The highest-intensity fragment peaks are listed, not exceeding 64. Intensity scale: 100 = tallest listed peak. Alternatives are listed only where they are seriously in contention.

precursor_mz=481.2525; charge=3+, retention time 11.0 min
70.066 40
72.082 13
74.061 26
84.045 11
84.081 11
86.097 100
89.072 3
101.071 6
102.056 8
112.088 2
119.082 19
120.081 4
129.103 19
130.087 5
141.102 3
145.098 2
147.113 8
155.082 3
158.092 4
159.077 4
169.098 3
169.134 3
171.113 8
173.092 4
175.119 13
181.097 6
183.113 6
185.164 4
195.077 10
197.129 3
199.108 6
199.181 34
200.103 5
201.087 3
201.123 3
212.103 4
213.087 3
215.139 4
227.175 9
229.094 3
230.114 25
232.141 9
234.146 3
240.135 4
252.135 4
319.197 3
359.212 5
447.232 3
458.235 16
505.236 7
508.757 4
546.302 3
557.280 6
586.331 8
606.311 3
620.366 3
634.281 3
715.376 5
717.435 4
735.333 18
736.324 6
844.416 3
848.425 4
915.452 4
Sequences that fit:
#1 TQVPTAEEKPEGR (confidence 99%)
PTMs: none
Bonds covered: 11 of 12
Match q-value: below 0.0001
Protein's organism: Felis catus
Observed mass: 1440.736 Da
Residues the ladder does not order: T1-Q2
Ion assignments:
70.066 40 imm(P)
72.082 13 imm(V)
74.061 26 a(1)
84.045 11 imm(E-H2O)
84.081 11 imm(K-NH3)
86.097 100 ?
89.072 3 ?
101.071 6 imm(Q)
102.056 8 imm(E)
112.088 2 imm(R-NH3)
119.082 19 ?
120.081 4 ?
129.103 19 ?
130.087 5 ?
141.102 3 ?
145.098 2 ?
147.113 8 ?
155.082 3 ?
158.092 4 y(1)-NH3
159.077 4 ?
169.098 3 ?
169.134 3 ?
171.113 8 ?
173.092 4 ?
175.119 13 y(1)
181.097 6 y(3) 2+
183.113 6 ?
185.164 4 ?
195.077 10 ?
197.129 3 ?
199.108 6 ?
199.181 34 ?
200.103 5 ?
201.087 3 ?
201.123 3 ?
212.103 4 b(2)-H2O
213.087 3 b(2)-NH3
215.139 4 ?
227.175 9 ?
229.094 3 ?
230.114 25 b(2)
232.141 9 y(2)
234.146 3 ?
240.135 4 ?
252.135 4 ?
319.197 3 ?
359.212 5 ?
447.232 3 ?
458.235 16 y(4)
505.236 7 ?
508.757 4 y(9) 2+
546.302 3 ?
557.280 6 y(10) 2+
586.331 8 y(5)
606.311 3 ?
620.366 3 ?
634.281 3 ?
715.376 5 y(6)
717.435 4 ?
735.333 18 ?
736.324 6 ?
844.416 3 y(7)
848.425 4 ?
915.452 4 y(8)

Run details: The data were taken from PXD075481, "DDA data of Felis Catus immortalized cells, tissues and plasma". This one is from Felis catus. Sample conditions: material: brain tissue; health: healthy. The protein sample was treated with trypsin for digestion. Instrument used: Q Exactive HF. Fragmentation used: HCD.